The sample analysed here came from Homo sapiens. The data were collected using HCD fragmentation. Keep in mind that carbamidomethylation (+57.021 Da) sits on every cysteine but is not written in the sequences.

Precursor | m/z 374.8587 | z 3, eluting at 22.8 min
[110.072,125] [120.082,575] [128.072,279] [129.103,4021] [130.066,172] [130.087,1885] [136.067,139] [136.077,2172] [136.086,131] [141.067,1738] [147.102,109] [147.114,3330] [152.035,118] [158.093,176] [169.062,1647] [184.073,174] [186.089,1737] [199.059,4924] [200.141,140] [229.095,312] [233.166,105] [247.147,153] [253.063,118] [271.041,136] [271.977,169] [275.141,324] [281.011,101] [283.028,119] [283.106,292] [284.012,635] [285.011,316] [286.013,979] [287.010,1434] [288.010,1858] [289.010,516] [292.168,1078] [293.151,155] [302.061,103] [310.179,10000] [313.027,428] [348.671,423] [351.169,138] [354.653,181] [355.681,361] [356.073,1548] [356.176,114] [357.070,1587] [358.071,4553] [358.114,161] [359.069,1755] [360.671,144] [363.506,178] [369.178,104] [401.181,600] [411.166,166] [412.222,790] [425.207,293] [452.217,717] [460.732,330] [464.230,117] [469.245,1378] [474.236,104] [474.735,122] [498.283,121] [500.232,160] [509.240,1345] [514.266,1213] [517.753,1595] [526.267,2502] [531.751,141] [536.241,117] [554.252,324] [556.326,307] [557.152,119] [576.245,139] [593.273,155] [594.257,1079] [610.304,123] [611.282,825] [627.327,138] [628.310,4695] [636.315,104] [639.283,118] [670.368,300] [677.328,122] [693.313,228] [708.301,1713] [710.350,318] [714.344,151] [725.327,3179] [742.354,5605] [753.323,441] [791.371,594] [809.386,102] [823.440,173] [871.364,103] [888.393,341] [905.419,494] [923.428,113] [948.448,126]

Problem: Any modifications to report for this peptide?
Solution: No, none.

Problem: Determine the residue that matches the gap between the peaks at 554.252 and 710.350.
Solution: Gap of 156.098 observed, consistent with residue mass 156.101 for arginine (R).

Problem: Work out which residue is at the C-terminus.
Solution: Lysine, i.e. K.

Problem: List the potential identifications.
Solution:
  ANNLREDYK [99%]

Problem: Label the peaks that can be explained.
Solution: 129.103 = y1-H2O; 130.087 = y1-NH3; 136.077 = imm. Y; 147.114 = y1; 158.093 = a2; 169.062 = b2-NH3; 186.089 = b2; 283.106 = b3-NH3; 292.168 = y2-H2O; 293.151 = y2-NH3; 310.179 = y2; 355.681 = y5^2; 401.181 = internal RED; 412.222 = y6^2; 425.207 = y3; 460.732 = y7-NH3^2; 469.245 = y7^2; 498.283 = internal NNLR; 514.266 = internal LRED; 517.753 = y8-NH3^2; 526.267 = y8^2; 536.241 = y4-H2O; 554.252 = y4; 710.350 = y5; 823.440 = y6

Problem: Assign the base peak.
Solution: That peak, m/z 310.179, is y2: the last 2 residues (YK), charge 1+.

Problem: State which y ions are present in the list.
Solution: y1, y2, y3, y4, y5, y6, y7 and y8.

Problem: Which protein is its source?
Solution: Protein disulfide-isomerase A4 (PDIA4, P13667), residues 327 to 335.

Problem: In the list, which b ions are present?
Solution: b2.